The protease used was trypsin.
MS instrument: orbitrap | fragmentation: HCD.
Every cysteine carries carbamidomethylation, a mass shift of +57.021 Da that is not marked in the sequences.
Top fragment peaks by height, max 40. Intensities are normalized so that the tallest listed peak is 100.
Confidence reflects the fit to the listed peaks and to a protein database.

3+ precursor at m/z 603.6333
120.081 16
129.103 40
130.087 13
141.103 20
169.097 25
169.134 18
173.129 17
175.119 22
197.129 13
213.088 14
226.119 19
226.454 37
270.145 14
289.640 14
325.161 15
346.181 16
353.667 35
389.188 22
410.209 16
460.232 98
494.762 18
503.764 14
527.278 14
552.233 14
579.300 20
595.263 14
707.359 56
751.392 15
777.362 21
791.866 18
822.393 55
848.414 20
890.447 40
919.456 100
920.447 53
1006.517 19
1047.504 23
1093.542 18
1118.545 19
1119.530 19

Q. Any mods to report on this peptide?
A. No, there is none to report.

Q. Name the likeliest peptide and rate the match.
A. LPQGSHAAGAPDGAAWFR, firm

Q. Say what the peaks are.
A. F immonium (120.081), int AP-CO (141.103), int AP (169.097), y1 (175.119), int PD (213.088), int PQ (226.119), b7(2+) (346.181), b9(2+) (410.209), y8(2+) (460.232), y4 (579.300), y6 (707.359), y7 (822.393), y17(2+) (848.414), b10 (890.447), y8 (919.456), y10 (1047.504), y11 (1118.545)

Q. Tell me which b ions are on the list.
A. b7, b9 and b10.